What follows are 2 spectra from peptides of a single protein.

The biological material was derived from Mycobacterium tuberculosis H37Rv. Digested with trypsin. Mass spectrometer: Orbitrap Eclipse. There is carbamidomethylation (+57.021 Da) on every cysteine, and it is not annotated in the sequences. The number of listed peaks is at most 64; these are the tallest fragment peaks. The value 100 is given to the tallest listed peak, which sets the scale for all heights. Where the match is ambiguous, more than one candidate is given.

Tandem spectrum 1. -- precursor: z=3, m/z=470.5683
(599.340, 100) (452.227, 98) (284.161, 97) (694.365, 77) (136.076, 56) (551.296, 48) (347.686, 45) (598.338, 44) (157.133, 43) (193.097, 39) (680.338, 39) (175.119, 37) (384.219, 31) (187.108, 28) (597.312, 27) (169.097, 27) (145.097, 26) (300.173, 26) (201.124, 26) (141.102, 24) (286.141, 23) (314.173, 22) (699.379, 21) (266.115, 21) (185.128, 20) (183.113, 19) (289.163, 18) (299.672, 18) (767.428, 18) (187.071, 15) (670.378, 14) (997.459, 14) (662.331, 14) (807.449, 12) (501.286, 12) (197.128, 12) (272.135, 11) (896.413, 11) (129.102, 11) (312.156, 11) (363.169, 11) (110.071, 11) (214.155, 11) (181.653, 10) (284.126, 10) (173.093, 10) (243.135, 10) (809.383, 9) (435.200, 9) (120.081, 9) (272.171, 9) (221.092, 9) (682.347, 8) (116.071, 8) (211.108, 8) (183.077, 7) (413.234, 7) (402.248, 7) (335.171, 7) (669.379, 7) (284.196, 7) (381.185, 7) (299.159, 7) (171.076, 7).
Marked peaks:
  136.08 imm. Y
  157.13 a_2+
  175.12 y_1+
  185.13 b_2+
  272.14 y_2-NH3+
  289.16 y_2+
  314.17 b_3+
  435.20 y_3-NH3+
  452.23 y_3+
  551.30 y_4+
  662.33 y_5-H2O+
  680.34 y_5+
  809.38 y_6+
  896.41 y_7+
  997.46 y_8+
Peptide: AIEVTSEEVYNR, near certain

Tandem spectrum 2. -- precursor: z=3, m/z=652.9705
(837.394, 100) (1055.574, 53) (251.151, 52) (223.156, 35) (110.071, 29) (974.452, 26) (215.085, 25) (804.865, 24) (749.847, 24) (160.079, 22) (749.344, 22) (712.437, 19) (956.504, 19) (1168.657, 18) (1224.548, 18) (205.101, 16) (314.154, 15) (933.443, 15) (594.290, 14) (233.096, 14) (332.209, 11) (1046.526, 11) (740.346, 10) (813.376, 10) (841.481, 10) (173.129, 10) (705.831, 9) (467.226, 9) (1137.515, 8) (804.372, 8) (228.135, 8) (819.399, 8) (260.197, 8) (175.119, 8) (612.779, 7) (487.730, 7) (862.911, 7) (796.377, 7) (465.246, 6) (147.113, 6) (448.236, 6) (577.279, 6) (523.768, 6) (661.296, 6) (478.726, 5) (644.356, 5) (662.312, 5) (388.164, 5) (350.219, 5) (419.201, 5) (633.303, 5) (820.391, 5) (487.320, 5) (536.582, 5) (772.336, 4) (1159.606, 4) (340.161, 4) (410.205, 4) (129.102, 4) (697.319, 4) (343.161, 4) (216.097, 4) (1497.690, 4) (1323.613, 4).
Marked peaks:
  110.07 imm. H
  175.12 y_1+
  205.10 a_2+
  215.09 b_2-H2O+
  216.10 int(QS)
  228.14 int(VQ)
  233.10 b_2+
  314.15 b_3-H2O+
  388.16 int(SYH)
  419.20 y_7++
  448.24 y_4+
  478.73 y_8-H2O++
  487.73 y_8++
  577.28 y_5+
  612.78 y_10++
  662.31 y_11++
  697.32 y_12-NH3++
  705.83 y_12++
  740.35 y_6+
  749.34 y_13++
  749.85 y_13++ 13C
  804.37 y_14-H2O++
  804.87 y_14-NH3++
  813.38 y_14++
  820.39 b_8+
  837.39 y_7+
  862.91 y_15++
  974.45 y_8+
  1137.52 y_9+
  1224.55 y_10+
  1323.61 y_11+
  1497.69 y_13+
Peptide: MTVQSSVSYHPYEMAAR, near certain
Apparently also in the isolation window: HLVDEPQNLIK, charge 2, m/z 653.36; its peaks: y_1+ 147.11, b_2+ 251.15, y_2+ 260.20, b_3+ 350.22, b_4+ 465.25, b_5+ 594.29, y_6+ 712.44, b_7+ 819.40, y_7+ 841.48, b_8+ 933.44, y_8+ 956.50, b_9+ 1046.53, y_9+ 1055.57, b_10+ 1159.61, y_10+ 1168.66

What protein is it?
Hydroxymycolate synthase MmaA4 (mmaA4, Q79FX8).

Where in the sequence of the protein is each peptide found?
MTVQSSVSYHPYEMAAR (173-189), AIEVTSEEVYNR (259-270).

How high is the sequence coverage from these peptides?
Together they cover 29 out of 301 residues (10%).